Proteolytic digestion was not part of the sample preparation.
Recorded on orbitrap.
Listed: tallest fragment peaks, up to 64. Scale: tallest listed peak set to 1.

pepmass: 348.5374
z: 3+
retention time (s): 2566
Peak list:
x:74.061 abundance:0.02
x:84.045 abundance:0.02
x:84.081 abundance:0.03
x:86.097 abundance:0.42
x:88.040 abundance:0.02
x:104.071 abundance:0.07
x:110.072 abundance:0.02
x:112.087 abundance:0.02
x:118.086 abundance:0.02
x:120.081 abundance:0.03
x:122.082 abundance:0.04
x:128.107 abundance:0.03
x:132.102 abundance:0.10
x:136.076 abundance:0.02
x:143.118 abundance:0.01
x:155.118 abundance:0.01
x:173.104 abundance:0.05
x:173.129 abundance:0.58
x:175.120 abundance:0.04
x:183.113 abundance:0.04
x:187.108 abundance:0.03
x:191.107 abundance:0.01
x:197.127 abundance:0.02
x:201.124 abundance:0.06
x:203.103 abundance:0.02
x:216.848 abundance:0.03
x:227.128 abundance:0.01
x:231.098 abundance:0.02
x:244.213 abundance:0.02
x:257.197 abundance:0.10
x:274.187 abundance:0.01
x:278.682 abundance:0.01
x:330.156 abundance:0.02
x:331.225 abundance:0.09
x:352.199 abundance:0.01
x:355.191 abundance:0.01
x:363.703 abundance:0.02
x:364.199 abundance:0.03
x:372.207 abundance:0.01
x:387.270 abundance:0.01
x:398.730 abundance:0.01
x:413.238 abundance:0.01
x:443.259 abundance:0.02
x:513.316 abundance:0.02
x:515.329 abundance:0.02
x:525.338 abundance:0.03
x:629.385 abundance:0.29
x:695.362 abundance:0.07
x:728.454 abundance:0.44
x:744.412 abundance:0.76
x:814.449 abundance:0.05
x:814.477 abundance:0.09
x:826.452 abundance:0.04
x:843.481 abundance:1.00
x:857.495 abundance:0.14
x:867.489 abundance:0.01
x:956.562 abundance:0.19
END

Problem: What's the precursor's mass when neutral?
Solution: The value is 1042.590 Da, the product of (m/z − 1.00728) and 3.

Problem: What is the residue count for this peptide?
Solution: 9 amino acid residues.

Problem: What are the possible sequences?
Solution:
1) SLDGRQIRV [99%]

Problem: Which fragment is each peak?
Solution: 843.481 (y7); 173.129 (a2); 728.454 (y6); 86.097 (imm. L/I); 956.562 (y8); 201.124 (b2); 183.113 (b2-H2O); 826.452 (y7-NH3); 118.086 (y1); 515.329 (y4); 84.045 (imm. Q-NH3); 88.040 (imm. D); 112.087 (imm. R-NH3); 274.187 (y2); 387.270 (y3); 413.238 (y7-H2O²⁺)

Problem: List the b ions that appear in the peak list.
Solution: b2.